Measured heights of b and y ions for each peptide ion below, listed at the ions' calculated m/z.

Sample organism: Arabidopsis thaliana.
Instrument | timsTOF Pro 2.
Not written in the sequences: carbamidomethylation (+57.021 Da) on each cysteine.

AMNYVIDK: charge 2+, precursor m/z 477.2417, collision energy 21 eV
375.224 73 y3
474.292 100 y4
637.356 56 y5
692.344 53 b6
751.398 83 y6
882.439 68 y7

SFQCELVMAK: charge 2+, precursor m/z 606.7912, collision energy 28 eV
349.190 99 y3
448.259 87 y4
561.343 86 y5
690.385 51 y6
850.416 100 y7
978.475 60 y8

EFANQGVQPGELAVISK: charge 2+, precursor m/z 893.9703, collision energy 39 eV
347.229 55 y3
446.297 55 y4
462.198 59 b4
517.334 47 y5
590.257 43 b5
630.419 45 y6
647.278 25 b6
746.347 69 b7
874.405 38 b8
913.535 50 y9
1041.594 100 y10
1140.662 27 y11
1197.684 42 y12
1270.606 17 b12

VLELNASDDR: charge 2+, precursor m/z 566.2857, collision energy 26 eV
213.160 5 b2
290.146 91 y2
342.202 48 b3
405.173 73 y3
455.286 72 b4
492.205 39 y4
563.242 66 y5
569.329 33 b5
677.285 51 y6
790.369 57 y7
919.412 100 y8
1032.496 36 y9

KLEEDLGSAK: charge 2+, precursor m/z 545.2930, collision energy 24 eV
362.203 100 y4
500.271 59 b4
590.314 59 y6
615.298 49 b5
719.357 16 y7
848.400 43 y8
872.436 67 b8
943.473 8 b9
961.484 29 y9

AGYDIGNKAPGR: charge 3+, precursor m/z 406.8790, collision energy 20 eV
464.254 68 y9 2+
528.325 43 y5
545.786 100 y10 2+
574.296 51 y11 2+
699.390 4 y7
812.474 18 y8
819.400 38 b8

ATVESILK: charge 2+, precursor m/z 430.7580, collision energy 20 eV
401.203 76 b4
460.313 76 y4
488.235 88 b5
589.356 100 y5
688.424 98 y6
789.472 89 y7

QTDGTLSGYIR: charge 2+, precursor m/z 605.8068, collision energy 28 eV
503.210 63 b5
508.288 50 y4
595.320 100 y5
703.326 33 b7
708.404 78 y6
866.473 48 y8
981.500 73 y9
1082.548 29 y10

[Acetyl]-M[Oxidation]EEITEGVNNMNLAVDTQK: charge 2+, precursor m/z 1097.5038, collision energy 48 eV
376.219 61 y3
448.138 100 b3
491.246 36 y4
590.314 43 y5
661.352 56 y6
662.270 80 b5
774.436 55 y7
848.334 60 b7
888.479 63 y8
1019.519 50 y9
1247.605 19 y11
1346.673 48 y12
1403.695 37 y13
1532.737 41 y14
1633.785 68 y15

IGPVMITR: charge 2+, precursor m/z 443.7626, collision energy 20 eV
389.251 37 y3
520.291 100 y4
619.360 47 y5
716.412 76 y6
773.434 45 y7

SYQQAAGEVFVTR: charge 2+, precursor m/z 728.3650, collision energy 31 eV
507.220 67 b4
522.303 40 y4
578.257 100 b5
621.372 46 y5
750.414 19 y6
807.436 67 y7
835.358 42 b8
878.473 48 y8
949.510 32 y9
1077.569 5 y10
1205.627 12 y11

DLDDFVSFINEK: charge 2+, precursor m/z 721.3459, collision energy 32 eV
276.155 41 y2
344.145 15 b3
390.198 76 y3
503.282 65 y4
606.241 61 b5
705.309 100 b6
737.383 93 y6
836.451 68 y7
983.520 78 y8
1098.547 65 y9
1213.573 47 y10

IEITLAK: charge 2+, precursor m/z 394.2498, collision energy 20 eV
331.234 32 y3
356.218 47 b3
432.282 28 y4
545.366 100 y5
674.408 49 y6

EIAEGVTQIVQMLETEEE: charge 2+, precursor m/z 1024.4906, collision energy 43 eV
243.134 88 b2
443.214 43 b4
507.193 73 y4
599.304 80 b6
636.236 69 y5
700.351 59 b7
749.320 47 y6
828.410 56 b8
941.494 100 b9
1008.419 49 y8
1040.562 61 b10